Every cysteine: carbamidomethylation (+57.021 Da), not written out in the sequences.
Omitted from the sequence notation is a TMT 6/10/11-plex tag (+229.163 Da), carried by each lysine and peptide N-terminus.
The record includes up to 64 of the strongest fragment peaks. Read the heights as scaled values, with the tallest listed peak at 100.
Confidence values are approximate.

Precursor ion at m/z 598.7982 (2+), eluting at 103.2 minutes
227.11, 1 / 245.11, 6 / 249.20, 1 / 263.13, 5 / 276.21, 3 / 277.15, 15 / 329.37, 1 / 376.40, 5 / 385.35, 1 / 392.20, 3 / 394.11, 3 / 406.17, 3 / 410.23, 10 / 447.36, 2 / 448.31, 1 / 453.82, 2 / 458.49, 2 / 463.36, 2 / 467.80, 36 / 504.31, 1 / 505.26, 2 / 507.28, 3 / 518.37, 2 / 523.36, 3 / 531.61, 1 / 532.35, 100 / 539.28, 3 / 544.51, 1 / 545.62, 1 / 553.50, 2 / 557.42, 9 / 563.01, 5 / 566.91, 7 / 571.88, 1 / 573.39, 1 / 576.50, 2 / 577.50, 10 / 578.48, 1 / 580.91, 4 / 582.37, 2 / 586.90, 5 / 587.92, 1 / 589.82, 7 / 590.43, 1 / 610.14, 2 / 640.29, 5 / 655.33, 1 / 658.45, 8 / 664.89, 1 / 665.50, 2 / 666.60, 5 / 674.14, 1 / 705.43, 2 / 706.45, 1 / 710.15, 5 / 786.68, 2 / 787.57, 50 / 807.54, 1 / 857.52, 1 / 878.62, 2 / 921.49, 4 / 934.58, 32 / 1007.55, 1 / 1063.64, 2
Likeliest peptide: VEVTEFED [99%]
PTMs: only the fixed ones | Formula: C50[13C]4H82N9[15N]O20 | Monoisotopic mass: 1195.5811 Da | Precursor mass error: +0.6 ppm | Matched intensity: 34% | Backbone bonds with an ion: 4 of 7 | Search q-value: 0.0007 | Precursor neutral mass: 1195.582 Da | Cleavage: one end was not made by the enzyme | Order not shown by the fragments: V1-V3, E7-D8
Explained peaks: b5 = 787.57, b6 = 934.58, y3 = 410.23, b3 = 557.42, b4 = 658.45, prec-H2O++ = 589.82, y2-H2O = 245.11, y5 = 640.29, y2 = 263.13, y4 = 539.28, y3-H2O = 392.20

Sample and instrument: Species sampled: Homo sapiens. Recorded for this sample: run type: fraction series; strain: Jurkat; material: cells; health: T-cell acute lymphoblastic leukemia cell line; time: 4 hours; tmt channels: vehicle (DMSO) x3, ALV1 1 µM, ALV2 1 µM; fraction: 13. Digestion enzyme: trypsin. Note that the data were acquired on Orbitrap Fusion Lumos with CID fragmentation. Fragment masses are of low resolution, good to about 0.5 m/z.